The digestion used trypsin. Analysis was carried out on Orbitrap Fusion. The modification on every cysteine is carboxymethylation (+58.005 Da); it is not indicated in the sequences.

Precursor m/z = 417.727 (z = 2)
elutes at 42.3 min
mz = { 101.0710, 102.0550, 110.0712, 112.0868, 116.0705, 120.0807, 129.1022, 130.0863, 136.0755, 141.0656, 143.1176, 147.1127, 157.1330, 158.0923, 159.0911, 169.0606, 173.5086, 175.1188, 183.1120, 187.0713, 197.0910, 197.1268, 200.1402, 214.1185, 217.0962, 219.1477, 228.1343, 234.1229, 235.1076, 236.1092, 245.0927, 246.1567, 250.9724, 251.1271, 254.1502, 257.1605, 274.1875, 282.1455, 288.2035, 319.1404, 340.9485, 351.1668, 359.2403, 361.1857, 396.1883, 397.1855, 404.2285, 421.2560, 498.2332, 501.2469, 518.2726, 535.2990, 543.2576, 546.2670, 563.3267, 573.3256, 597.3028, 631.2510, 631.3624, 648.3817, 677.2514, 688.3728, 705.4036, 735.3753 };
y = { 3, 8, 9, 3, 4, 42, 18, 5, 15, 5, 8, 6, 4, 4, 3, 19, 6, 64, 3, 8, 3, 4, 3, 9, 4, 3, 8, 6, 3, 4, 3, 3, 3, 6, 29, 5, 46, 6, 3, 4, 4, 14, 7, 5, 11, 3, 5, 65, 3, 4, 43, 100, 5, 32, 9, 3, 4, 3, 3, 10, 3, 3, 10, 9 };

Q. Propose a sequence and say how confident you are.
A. EGINFVR
Certainty: high, 99%
Could also be: n/a

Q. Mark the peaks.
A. 102.06: a1; 112.09: immonium R-NH3; 120.08: immonium F; 158.09: y1-NH3; 169.06: b2-H2O; 175.12: y1; 187.07: b2; 200.14: int IN-CO; 228.13: int IN; 257.16: y2-NH3; 274.19: y2; 282.15: b3-H2O; 361.19: int NFV; 396.19: b4-H2O; 404.23: y3-NH3; 421.26: y3; 518.27: y4-NH3; 535.30: y4; 543.26: b5-H2O; 631.36: y5-NH3; 648.38: y5; 688.37: y6-NH3; 705.40: y6

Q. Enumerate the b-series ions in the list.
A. b2.

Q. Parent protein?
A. Cytidine monophosphate-N-acetylneuraminic acid hydroxylase (A0A8D0NC45), residues 43 to 49; number of other genes with the same peptide: 44.